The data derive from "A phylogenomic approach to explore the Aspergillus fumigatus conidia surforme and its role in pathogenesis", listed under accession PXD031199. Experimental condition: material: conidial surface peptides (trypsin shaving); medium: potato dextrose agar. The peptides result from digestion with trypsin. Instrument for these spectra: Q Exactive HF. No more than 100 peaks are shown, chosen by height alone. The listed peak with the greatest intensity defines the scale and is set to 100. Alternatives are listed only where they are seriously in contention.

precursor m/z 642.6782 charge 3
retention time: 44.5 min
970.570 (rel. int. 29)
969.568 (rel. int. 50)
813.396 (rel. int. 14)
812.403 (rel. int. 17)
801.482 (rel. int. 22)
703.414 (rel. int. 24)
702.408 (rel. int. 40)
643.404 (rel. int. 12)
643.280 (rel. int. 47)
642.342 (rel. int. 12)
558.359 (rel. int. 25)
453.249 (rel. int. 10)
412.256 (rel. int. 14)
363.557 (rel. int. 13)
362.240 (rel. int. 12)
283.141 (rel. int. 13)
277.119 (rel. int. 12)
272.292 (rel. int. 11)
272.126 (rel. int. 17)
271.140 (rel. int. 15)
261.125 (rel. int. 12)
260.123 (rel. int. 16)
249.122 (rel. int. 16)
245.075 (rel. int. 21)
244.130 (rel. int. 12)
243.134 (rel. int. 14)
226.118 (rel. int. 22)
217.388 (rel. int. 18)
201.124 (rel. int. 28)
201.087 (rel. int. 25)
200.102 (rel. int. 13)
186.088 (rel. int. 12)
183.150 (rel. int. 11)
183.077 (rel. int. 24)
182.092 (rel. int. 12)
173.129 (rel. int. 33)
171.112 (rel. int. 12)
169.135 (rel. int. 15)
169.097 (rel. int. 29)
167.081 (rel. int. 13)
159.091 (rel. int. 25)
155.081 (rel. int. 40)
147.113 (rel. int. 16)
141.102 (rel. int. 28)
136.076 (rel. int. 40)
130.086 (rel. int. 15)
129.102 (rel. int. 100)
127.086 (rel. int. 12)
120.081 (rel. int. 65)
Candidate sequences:
#1 QAALSLEDEPAVGSPVSKK, fairly confident, 90%
PTMs: none
Chemical formula: C83H140N22O30
Precursor mass error: +1.1 ppm
Share of listed intensity explained: 41%
Bond coverage: 8 of 18
Source protein: mRNA-splicing protein ubp10 (CNMCM8927_005549, A0AAN5YUM9)
Position in protein: 5-23
Fragment annotation: 147.113 -> y1 | 362.240 -> y3 | 558.359 -> y5 | 702.408 -> y7 | 801.482 -> y8 | 969.568 -> y10 | 200.102 -> b2 | 271.140 -> b3 | 129.102 -> y1-H2O | 130.086 -> y1-NH3 | 182.092 -> b2-H2O | 183.077 -> b2-NH3 | 453.249 -> b5-H2O | 226.118 -> int(VGS-H2O) | 244.130 -> int(VGS) | 412.256 -> int(PVSK) | 703.414 -> y7 13C | 970.570 -> y10 13C